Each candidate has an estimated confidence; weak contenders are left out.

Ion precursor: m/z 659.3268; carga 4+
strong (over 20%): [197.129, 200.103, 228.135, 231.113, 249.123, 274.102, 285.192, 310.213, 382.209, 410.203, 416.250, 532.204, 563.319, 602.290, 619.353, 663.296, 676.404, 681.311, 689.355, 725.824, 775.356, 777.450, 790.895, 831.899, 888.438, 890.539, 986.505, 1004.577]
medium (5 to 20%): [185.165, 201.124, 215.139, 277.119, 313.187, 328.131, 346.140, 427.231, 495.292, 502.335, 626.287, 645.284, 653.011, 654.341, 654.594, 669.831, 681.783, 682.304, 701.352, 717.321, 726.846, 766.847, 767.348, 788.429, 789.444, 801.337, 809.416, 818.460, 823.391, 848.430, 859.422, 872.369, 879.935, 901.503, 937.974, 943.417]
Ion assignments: y5 (801.337) | y6 (872.369) | y7 (943.417) | y12^2+ (725.824) | y13^2+ (775.356) | y14^2+ (831.899) | y15^2+ (888.438) | y16^2+ (937.974) | y17^2+ (986.505) | b2 (277.119) | b6 (663.296) | b8 (859.422) | y11-NH3^2+ (681.783) | y13-NH3^2+ (766.847) | y14-NH3^2+ (823.391) | y15-NH3^2+ (879.935) | b3-H2O (346.140) | b5-H2O (532.204) | b6-H2O (645.284) | a2 (249.123) | internal SAD (274.102) | internal IPV (310.213) | y13-NH3^2+ iso1 (767.348)
First choice: EFSADIPVLIVAQNGHAAWC(cam)NH(cam)K
ID confidence: 65%
Close rivals: none in contention

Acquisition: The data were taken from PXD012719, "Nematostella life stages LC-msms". In terms of species, the sample is from Nematostella vectensis. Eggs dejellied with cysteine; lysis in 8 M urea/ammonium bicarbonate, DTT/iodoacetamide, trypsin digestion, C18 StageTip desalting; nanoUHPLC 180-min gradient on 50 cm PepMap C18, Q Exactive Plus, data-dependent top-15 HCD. Proteolytic enzyme: trypsin. These are HCD spectra.